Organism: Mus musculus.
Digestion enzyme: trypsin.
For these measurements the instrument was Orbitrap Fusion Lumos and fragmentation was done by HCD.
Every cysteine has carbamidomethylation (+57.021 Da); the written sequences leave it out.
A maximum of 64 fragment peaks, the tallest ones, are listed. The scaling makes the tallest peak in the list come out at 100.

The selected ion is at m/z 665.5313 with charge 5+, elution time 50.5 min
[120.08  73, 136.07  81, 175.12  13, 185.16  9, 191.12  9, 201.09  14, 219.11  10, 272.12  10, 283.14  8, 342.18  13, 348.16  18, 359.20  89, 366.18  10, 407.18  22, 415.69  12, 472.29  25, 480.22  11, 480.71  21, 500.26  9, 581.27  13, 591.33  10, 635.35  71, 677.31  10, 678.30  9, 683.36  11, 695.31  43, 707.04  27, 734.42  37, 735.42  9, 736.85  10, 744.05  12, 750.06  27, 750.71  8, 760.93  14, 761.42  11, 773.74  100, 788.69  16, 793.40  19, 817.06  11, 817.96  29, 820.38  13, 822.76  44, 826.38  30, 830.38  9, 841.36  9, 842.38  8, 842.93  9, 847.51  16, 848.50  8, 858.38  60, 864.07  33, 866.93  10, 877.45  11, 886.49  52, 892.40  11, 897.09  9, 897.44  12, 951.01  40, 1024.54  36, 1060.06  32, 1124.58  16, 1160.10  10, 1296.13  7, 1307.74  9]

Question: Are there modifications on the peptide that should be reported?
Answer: No modifications to list.

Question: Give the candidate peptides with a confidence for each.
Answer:
#1 LDHNTNYFAEAFEHNGRPYSLLVYIPSR | very strong

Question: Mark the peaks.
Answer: 773.74 = y20^3; 359.20 = y3; 136.07 = immonium Y; 120.08 = immonium F; 635.35 = y5; 858.38 = b7; 886.49 = y15^2; 822.76 = y21^3; 695.31 = b6; 951.01 = y16^2; 734.42 = y6; 1024.54 = y17^2; 864.07 = b22^3; 1060.06 = y18^2; 826.38 = b21^3; 817.96 = y14^2; 707.04 = y18^3; 750.06 = y19^3; 472.29 = y4; 348.16 = b6^2; 788.69 = b20^3; 847.51 = y7; 1124.58 = y19^2; 201.09 = internal AE; 760.93 = y13^2; 342.18 = y3-NH3; 175.12 = y1; 581.27 = b5; 683.36 = y17^3; 480.22 = b4; 366.18 = b3; 1160.10 = y20^2; 591.33 = y15^3; 272.12 = internal AEA; 219.11 = internal FA; 841.36 = b7-NH3; 1307.74 = y11; 897.09 = b23^3; 830.38 = a7; 191.12 = internal FA-CO

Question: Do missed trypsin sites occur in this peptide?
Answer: No missed sites.

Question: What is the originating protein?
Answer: 1,4-alpha-glucan-branching enzyme (Gbe1, Q9D6Y9), residues 663 to 690.